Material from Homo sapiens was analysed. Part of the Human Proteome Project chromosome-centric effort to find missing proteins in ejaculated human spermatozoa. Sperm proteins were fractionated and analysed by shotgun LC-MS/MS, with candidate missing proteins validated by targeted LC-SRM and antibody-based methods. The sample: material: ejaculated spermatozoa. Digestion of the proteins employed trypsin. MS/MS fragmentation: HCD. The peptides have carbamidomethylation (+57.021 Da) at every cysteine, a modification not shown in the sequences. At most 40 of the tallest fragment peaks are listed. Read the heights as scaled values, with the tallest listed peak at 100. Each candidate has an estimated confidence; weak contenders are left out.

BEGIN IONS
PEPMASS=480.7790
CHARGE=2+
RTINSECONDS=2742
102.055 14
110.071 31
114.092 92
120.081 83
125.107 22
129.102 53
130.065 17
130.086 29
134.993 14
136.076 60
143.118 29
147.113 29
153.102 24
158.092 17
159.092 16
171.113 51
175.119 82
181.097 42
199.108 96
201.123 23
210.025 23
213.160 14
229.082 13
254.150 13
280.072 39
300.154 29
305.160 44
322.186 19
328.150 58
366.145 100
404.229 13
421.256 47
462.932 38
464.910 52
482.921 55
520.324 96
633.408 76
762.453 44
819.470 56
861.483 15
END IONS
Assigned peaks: 175.119 = y(1) +R; 322.186 = y(2) +F; 421.256 = y(3) +V; 520.324 = y(4) +V; 633.408 = y(5) +I; 762.453 = y(6) +E; 819.470 = y(7) +G; 199.108 = b(2) +[Acetyl]-VG; 328.150 = b(3) +E; 158.092 = y(1)-17; 305.160 = y(2)-17; 404.229 = y(3)-17; 181.097 = b(2)-18; 114.092 = a(1); 171.113 = a(2); 300.154 = a(3); 213.160 = IV internal; 102.055 = imm(E); 120.081 = imm(F)
Interpretation: [Acetyl]-VGEIVVFR (0.99)
Calculated monoisotopic mass: 959.5440 Da; Precursor error: -0.6 ppm; Bonds covered: 7 of 7; Protein match: Signal peptidase complex catalytic subunit SEC11A (SEC11A, P67812); Protein's organism: Homo sapiens; Neutral mass: 959.543 Da